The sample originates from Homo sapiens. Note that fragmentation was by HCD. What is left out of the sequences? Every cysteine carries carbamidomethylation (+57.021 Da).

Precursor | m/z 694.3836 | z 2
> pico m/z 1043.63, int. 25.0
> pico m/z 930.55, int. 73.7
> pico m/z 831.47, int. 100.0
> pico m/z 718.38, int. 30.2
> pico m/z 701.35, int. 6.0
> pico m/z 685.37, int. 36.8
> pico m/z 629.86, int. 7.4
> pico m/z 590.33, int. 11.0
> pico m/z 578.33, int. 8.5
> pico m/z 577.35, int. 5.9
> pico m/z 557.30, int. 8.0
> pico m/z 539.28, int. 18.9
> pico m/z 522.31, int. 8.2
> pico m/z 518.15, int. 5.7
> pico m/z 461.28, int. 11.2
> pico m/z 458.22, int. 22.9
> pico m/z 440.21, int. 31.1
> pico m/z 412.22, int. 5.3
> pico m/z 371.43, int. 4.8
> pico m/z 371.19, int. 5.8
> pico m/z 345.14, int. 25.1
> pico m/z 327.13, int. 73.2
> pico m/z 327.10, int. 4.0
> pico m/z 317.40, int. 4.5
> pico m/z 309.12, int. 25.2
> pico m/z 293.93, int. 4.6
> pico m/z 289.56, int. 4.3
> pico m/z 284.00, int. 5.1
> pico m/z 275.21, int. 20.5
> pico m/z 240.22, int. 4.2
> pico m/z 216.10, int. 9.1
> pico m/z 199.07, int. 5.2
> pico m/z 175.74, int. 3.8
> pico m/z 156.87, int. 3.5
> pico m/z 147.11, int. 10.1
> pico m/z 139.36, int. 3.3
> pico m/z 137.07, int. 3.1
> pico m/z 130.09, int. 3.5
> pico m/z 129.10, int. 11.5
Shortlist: {"ESQLVLQEWKK": "high"}
Elemental formula: C63H102N16O19
Precursor mass error: +1.4 ppm
Bond coverage: 9 of 10
Protein match: 5'-nucleotidase domain-containing protein 3 (NT5DC3, Q86UY8)
Residues: 449-459
Observed mass: 1386.753 Da
Residues the ladder does not order: S2-Q3
Ions assigned:
> pico m/z 1043.63, int. 25.0 [y8]
> pico m/z 930.55, int. 73.7 [y7]
> pico m/z 831.47, int. 100.0 [y6]
> pico m/z 718.38, int. 30.2 [y5]
> pico m/z 701.35, int. 6.0 [y5-NH3]
> pico m/z 685.37, int. 36.8 [prec-H2O++]
> pico m/z 629.86, int. 7.4 [y10++]
> pico m/z 590.33, int. 11.0 [y4]
> pico m/z 578.33, int. 8.5 [unassigned]
> pico m/z 577.35, int. 5.9 [y9-H2O++]
> pico m/z 557.30, int. 8.0 [b5]
> pico m/z 539.28, int. 18.9 [b5-H2O]
> pico m/z 522.31, int. 8.2 [y8++]
> pico m/z 518.15, int. 5.7 [unassigned]
> pico m/z 461.28, int. 11.2 [y3]
> pico m/z 458.22, int. 22.9 [b4]
> pico m/z 440.21, int. 31.1 [b4-H2O]
> pico m/z 412.22, int. 5.3 [unassigned]
> pico m/z 371.43, int. 4.8 [unassigned]
> pico m/z 371.19, int. 5.8 [int(LQE)]
> pico m/z 345.14, int. 25.1 [b3]
> pico m/z 327.13, int. 73.2 [b3-H2O]
> pico m/z 327.10, int. 4.0 [unassigned]
> pico m/z 317.40, int. 4.5 [unassigned]
> pico m/z 309.12, int. 25.2 [unassigned]
> pico m/z 293.93, int. 4.6 [unassigned]
> pico m/z 289.56, int. 4.3 [unassigned]
> pico m/z 284.00, int. 5.1 [unassigned]
> pico m/z 275.21, int. 20.5 [y2]
> pico m/z 240.22, int. 4.2 [unassigned]
> pico m/z 216.10, int. 9.1 [int(SQ)]
> pico m/z 199.07, int. 5.2 [b2-H2O]
> pico m/z 175.74, int. 3.8 [unassigned]
> pico m/z 156.87, int. 3.5 [unassigned]
> pico m/z 147.11, int. 10.1 [y1]
> pico m/z 139.36, int. 3.3 [unassigned]
> pico m/z 137.07, int. 3.1 [unassigned]
> pico m/z 130.09, int. 3.5 [y1-NH3]
> pico m/z 129.10, int. 11.5 [y1-H2O]